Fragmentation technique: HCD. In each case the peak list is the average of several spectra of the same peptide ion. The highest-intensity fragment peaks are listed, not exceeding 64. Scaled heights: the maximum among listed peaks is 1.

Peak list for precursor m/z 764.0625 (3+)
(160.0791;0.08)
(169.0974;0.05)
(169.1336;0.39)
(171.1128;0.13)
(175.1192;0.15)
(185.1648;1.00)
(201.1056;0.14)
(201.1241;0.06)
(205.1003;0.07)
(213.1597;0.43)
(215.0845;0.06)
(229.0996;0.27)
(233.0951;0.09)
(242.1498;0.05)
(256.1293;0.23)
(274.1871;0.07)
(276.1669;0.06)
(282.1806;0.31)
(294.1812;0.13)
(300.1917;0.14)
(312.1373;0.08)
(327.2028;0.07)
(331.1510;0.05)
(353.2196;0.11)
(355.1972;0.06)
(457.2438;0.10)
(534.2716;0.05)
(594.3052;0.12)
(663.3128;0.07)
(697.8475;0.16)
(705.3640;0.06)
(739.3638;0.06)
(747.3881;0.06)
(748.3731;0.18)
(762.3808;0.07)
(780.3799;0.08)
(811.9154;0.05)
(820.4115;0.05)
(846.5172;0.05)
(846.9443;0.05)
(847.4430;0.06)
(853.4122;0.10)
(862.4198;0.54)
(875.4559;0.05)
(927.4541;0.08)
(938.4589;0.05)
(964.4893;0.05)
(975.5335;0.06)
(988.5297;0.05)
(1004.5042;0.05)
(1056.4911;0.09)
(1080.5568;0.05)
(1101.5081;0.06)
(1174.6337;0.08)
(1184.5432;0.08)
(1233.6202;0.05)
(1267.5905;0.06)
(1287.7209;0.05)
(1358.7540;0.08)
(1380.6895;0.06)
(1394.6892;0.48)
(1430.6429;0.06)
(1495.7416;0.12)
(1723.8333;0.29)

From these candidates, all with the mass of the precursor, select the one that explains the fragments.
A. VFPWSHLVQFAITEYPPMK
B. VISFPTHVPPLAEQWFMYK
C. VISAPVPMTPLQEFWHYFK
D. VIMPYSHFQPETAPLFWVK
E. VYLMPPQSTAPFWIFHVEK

The answer is C. Matched b and y ions per candidate: 0 for A, 3 for B, 15 for C, 3 for D and 0 for E.

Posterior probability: 99%
Assigned peaks: internal AP at 169.0974, a2+ at 185.1648, internal PM-CO at 201.1056, internal IS at 201.1241, internal MT-CO at 205.1003, b2+ at 213.1597, internal MT-H2O at 215.0845, internal PM at 229.0996, internal MT at 233.0951, internal LQ at 242.1498, internal SAP at 256.1293, y2-H2O+ at 276.1669, b3-H2O+ at 282.1806, y2+ at 294.1812, b3+ at 300.1917, b4-H2O+ at 353.2196, internal SAPV at 355.1972, y3+ at 457.2438, y4+ at 594.3052, y10++ at 697.8475, y11-H2O++ at 739.3638, y11++ at 748.3731, y5+ at 780.3799, y13-H2O++ at 853.4122, y13++ at 862.4198, y6+ at 927.4541, b10-H2O+ at 975.5335, y7+ at 1056.4911, y8+ at 1184.5432, y10+ at 1394.6892, y11+ at 1495.7416, y13+ at 1723.8333